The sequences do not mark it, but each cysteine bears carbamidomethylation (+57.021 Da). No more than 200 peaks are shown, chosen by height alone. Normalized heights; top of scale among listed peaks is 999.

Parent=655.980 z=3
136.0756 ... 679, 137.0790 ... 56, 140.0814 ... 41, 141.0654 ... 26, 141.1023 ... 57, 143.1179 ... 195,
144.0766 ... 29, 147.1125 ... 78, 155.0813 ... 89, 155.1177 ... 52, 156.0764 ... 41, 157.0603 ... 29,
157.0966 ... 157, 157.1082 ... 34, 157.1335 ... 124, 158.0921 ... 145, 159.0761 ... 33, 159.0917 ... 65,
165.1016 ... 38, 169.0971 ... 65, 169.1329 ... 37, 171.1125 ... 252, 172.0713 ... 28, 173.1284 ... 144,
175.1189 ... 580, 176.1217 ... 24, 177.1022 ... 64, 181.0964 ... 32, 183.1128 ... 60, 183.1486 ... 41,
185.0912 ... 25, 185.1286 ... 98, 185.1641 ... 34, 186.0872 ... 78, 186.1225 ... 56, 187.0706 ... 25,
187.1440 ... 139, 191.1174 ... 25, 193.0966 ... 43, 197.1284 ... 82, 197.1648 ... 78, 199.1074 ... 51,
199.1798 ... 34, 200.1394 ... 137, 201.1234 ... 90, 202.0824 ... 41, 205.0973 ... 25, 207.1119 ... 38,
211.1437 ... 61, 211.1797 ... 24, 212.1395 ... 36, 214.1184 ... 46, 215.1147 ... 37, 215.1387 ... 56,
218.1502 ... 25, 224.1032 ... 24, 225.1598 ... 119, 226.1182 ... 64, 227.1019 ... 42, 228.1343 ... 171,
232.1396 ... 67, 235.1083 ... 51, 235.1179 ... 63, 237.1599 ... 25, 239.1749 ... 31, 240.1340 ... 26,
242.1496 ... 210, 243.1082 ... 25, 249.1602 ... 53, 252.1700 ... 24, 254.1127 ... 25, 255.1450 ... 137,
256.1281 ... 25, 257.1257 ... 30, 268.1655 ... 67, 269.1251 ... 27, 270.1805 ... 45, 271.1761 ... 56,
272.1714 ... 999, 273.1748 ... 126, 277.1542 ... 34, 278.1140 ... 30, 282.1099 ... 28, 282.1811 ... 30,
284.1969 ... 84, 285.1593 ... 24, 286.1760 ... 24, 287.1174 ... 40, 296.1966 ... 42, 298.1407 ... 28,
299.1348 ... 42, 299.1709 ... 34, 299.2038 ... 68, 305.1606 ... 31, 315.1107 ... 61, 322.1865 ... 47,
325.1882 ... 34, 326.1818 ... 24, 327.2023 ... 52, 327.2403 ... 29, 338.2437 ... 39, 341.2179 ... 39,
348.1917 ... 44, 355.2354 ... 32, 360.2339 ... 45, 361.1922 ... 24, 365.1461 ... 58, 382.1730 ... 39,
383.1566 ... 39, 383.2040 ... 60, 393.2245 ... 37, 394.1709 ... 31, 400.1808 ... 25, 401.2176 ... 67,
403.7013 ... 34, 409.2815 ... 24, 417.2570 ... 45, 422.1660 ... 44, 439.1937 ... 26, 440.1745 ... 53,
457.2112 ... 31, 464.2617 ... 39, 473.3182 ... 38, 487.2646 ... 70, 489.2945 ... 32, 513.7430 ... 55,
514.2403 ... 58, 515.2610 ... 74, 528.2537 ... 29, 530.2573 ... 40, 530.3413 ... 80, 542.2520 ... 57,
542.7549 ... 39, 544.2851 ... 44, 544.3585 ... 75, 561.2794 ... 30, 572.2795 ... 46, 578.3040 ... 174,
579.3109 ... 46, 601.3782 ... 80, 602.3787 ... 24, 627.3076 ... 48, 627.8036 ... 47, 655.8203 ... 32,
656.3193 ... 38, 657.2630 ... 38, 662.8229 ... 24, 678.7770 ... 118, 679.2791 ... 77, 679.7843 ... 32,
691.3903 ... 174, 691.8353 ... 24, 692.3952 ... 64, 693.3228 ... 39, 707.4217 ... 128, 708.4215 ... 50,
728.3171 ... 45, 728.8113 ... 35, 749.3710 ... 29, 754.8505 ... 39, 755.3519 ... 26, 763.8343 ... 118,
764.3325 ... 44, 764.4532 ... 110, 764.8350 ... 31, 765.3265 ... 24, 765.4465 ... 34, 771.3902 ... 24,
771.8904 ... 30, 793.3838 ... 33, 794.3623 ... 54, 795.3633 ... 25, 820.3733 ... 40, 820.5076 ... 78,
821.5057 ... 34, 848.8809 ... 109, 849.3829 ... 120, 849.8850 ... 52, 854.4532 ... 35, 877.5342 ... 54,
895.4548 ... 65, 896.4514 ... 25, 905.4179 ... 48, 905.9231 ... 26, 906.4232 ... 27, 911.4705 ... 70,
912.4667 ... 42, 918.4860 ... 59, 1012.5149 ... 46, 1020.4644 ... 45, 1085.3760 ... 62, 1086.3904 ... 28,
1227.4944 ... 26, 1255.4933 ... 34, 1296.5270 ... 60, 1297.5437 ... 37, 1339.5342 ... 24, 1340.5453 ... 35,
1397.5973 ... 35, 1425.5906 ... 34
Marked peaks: 175.1189 y1 +R | 272.1714 y2 +P | 401.2176 y3 +E | 530.2573 y4 +E | 693.3228 y5 +Y | 794.3623 y6 +T | 678.7770 y11^2 | 728.3171 y12^2 +V | 763.8343 y13^2 +A | 820.3733 y14^2 +L | 848.8809 y15^2 +G | 905.4179 y16^2 +L | 157.0966 b2 +GV | 270.1805 b3 +L | 327.2023 b4 +G | 764.4532 b9 | 157.1082 y1-18 | 158.0921 y1-17 | 255.1450 y2-17 | 383.2040 y3-18 | 1339.5342 y11-17 | 252.1700 b3-18 | 242.1496 int(GLA) | 268.1655 int(AVP) | 284.1969 int(LGL) | 315.1107 int(PGC) | 325.1882 int(AVPG) | 341.2179 int(GLAV) | 355.2354 int(LGLA) | 136.0756 imm. Y | 137.0790 imm. Y 13C | 176.1217 y1 13C | 273.1748 y2 13C | 679.2791 y11^2 13C | 679.7843 y11^2 13C2 | 764.3325 y13^2 13C | 764.8350 y13^2 13C2 | 795.3633 y6 13C | 849.3829 y15^2 13C | 849.8850 y15^2 13C2 | 905.9231 y16^2 13C | 906.4232 y16^2 13C2 | 1340.5453 y11-17 13C
Sequence: GVLGLAVPGCPETYEEPR with a sodium ion in place of a proton (+21.982 Da); the site is not settled
Conf.: 90%
Other contenders: nothing close

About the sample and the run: The proteins underwent trypsin digestion. MS2 fragmentation method: HCD.